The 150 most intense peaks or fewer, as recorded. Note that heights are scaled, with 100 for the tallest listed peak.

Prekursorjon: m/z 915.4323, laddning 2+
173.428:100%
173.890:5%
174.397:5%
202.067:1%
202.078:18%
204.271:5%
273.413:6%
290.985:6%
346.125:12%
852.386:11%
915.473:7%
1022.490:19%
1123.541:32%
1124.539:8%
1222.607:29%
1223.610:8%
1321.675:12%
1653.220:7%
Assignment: TEDYVVTGLEEGAQYR, 0.90
Modifications: none | Precursor mass error: +1.2 ppm | Bond coverage: 6 of 15 | Source protein: Titin isoform X1 (ttn.2, A0A1S3PNJ9) | Order not shown by the fragments: T1-D3, G8-L9, E10-R16
Matched peaks:
- y10+, 1123.54
- y11+, 1222.61
- y9+, 1022.49
- y12+, 1321.68
- b3+, 346.13
- y7+, 852.39
- y11+ isotope, 1223.61
- y10+ isotope, 1124.54

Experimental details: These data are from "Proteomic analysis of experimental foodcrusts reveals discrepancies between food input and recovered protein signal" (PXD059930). The enzyme used for digestion was trypsin. Fragmentation: HCD; instrument: Orbitrap Fusion.